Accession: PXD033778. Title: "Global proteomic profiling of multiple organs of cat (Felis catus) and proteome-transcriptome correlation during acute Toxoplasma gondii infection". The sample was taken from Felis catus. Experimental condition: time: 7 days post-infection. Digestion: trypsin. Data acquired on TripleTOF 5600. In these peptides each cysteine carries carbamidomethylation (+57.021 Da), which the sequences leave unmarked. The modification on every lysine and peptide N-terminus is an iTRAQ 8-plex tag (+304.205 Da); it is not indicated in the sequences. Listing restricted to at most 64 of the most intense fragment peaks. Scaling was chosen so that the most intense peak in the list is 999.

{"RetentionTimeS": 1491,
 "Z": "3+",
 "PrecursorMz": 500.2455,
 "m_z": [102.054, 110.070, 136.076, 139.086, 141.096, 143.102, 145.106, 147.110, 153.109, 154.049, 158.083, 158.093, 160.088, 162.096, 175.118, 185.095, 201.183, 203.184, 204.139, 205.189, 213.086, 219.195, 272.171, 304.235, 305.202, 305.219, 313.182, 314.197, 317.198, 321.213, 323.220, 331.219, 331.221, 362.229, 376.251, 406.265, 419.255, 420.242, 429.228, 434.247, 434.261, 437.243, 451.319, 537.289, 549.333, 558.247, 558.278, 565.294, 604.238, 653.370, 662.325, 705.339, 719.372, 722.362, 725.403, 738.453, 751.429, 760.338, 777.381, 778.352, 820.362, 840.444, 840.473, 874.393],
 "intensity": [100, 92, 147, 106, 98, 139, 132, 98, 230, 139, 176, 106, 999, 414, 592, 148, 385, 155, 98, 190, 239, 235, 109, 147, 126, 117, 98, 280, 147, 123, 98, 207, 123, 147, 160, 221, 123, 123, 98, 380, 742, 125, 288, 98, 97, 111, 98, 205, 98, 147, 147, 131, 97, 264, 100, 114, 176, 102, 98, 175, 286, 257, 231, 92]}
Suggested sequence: EMPDFEDRR
How sure: 99%
PTMs: only the fixed ones; Chemical formula: C56[13C]7H99N18[15N]O21S; Calculated mass: 1497.7189 Da; Mass error: -2.8 ppm; Bond coverage: 5 of 8; Species: Felis catus; Neutral mass: 1497.715 Da; Order not fixed by the main ion series: P3-D4, F5-D7
Interpreted peaks: y1 at 175.118 | y2 at 331.221 | y5 at 722.362 | b1 at 434.261 | b2 at 565.294 | b4 at 777.381 | y1-17 at 158.093 | y2-17 at 314.197 | y3-17 at 429.228 | y5-17 at 705.339 | y6-17 at 820.362 | a1 at 406.265 | imm E at 102.054